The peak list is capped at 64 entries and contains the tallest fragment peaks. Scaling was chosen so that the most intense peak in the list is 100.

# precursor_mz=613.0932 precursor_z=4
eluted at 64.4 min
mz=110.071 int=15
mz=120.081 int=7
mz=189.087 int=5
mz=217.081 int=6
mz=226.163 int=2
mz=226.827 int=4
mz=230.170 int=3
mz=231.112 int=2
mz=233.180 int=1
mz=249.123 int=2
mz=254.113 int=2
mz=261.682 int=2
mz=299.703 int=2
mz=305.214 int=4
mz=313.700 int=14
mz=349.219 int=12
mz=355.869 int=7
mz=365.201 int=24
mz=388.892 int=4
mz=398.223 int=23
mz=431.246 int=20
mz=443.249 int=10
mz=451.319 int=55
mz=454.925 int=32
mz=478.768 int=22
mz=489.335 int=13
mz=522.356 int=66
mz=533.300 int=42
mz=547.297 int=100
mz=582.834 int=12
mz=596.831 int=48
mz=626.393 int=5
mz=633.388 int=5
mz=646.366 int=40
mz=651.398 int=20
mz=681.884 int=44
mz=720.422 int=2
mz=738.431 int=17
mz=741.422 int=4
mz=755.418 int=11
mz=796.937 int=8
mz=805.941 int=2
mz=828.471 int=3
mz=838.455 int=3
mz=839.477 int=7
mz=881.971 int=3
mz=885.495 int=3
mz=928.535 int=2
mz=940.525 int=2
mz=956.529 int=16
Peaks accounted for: Imm-H at 110.071, Imm-F at 120.081, int TS at 189.087, int SE at 217.081, y1(2+) at 226.163, int FT-18 at 231.112, int FT at 249.123, y2(2+) at 261.682, whole tag at 305.214, b3(2+) at 313.700, b4(2+) at 349.219, b8(3+) at 365.201, b9(3+) at 398.223, b10(3+) at 431.246, b6(2+) at 443.249, y1 at 451.319, b11(3+) at 454.925, b7(2+) at 478.768, b2 at 489.335, y2 at 522.356, b8(2+) at 547.297, b9(2+) at 596.831, b3 at 626.393, y3-18 at 633.388, b10(2+) at 646.366, y3 at 651.398, b11(2+) at 681.884, y4-18 at 720.422, y4 at 738.431, b12(2+) at 755.418, b13-18(2+) at 796.937, b13(2+) at 805.941, b5 at 828.471, y5 at 839.477, b6 at 885.495, a7 at 928.535, y6 at 940.525, b7 at 956.529
Ranking:
#1 [+304.2071]-LAHAMGAHVVAFTTSEAK[+304.2071] - 99%
Modifications: a TMTpro tag on the N-terminus and a TMTpro tag on K18 | Monoisotopic mass: 2448.3444 Da | Mass error: -0.3 ppm | Cleavages seen: 16 of 17 | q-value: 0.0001

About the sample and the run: The protease here was trypsin. Instrument | Orbitrap Fusion Lumos.